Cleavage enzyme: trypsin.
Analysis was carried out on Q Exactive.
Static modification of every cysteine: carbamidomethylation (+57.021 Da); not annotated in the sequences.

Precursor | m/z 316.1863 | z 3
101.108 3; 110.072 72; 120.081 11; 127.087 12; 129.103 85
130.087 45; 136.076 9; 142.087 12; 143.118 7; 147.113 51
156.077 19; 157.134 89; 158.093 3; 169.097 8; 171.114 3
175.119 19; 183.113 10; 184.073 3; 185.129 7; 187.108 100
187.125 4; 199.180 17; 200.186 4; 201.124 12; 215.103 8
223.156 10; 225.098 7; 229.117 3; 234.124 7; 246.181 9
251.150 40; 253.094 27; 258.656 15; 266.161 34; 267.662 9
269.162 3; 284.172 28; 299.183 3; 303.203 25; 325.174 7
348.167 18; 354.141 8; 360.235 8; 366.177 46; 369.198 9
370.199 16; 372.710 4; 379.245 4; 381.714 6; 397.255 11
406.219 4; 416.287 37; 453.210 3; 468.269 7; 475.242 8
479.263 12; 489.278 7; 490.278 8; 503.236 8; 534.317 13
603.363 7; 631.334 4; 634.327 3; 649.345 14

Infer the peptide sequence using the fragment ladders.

The precursor appears at m/z 316.1863 with charge 3+; its neutral mass is 945.537 Da.

y fragments, read from the C-terminus, starting with one water and one proton (19.018):
y1 147.113: +128.095 = K
y2 284.172: +137.059 = H
y3 397.255: +113.083 = L/I
y4 534.317: +137.062 = H
y5 649.345: +115.028 = D
Last y ion to MH+: 297.20 = a gap (residues unknown)

What the steps support is (297.20 Da)DHLHK; they leave the rest open. Read L as L or I.

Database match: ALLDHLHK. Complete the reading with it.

- ALL: calculated 297.205, observed 297.20
Total: 945.540 Da calculated, 945.537 Da from the precursor.

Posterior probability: 99%
Interpreted peaks:
ion	m/z
y1	147.113
y2	284.172
y3	397.255
y4	534.317
y4(2+)	267.662
y5	649.345
y5(2+)	325.174
y6(2+)	381.714
b2	185.129
y1-18	129.103
y1-17	130.087
y2-18	266.161
y3-18	379.245
y5-18	631.334
y6-18(2+)	372.710
a2	157.134
internal LDH	366.177
internal LLDH	479.263
internal DHLH	503.236
immonium K	101.108
immonium H	110.072